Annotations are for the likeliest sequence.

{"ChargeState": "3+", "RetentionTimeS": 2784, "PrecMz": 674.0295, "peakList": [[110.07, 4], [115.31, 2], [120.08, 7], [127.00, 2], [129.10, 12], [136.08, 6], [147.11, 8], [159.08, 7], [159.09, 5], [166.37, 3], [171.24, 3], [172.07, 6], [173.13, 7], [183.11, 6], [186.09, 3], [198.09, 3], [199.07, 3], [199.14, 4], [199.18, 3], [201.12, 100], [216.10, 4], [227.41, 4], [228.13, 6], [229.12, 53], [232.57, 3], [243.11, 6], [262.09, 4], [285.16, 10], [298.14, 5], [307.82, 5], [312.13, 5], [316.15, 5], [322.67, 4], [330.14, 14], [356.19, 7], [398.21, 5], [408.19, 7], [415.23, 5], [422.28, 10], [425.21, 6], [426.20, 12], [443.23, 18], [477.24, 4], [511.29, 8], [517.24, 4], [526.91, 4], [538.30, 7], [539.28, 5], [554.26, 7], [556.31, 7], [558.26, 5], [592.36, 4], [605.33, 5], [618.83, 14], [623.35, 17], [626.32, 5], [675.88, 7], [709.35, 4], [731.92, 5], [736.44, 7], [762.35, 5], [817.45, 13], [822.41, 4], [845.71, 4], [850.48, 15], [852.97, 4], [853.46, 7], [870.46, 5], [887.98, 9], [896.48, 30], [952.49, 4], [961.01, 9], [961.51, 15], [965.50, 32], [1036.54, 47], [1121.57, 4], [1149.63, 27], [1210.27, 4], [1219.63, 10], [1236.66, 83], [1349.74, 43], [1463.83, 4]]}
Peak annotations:
y1 +K: 147.11
y3 +FK: 422.28
y5 +SN: 623.35
y6 +L: 736.44
y7 +N: 850.48
y8 +D: 965.50
y9 +A: 1036.54
y10 +I: 1149.63
y11 +S: 1236.66
y11++: 618.83
y12 +L: 1349.74
y13++ +L: 731.92
y15++ +GN: 817.45
y16++ +A: 852.97
y17++ +S: 896.48
y18++ +E: 961.01
b2 +VE: 229.12
b3 +S: 316.15
b6 +AGN: 558.26
y1-H2O: 129.10
y11-NH3: 1219.63
y18-NH3++: 952.49
b3-H2O: 298.14
b5-H2O: 426.20
a2: 201.12
int(SA): 159.08
int(GN): 172.07
int(SAG-H2O): 198.09
int(SAG): 216.10
int(NL): 228.13
int(AGN): 243.11
int(GNL): 285.16
int(SAGN): 330.14
int(AGNL): 356.19
int(SNFK): 477.24
imm F: 120.08
y18++ iso1: 961.51
Plausible peptides:
- VESAGNLLSIADNLSNFKK: 50%
- VESAGNLLSLADNLSNFKK: 50%
Measured neutral mass: 2019.067 Da

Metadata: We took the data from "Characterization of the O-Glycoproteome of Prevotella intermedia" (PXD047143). The sample analysed here came from Prevotella intermedia ATCC 25611 = DSM 20706. The enzyme used for digestion was trypsin. Acquired on Orbitrap Fusion Lumos.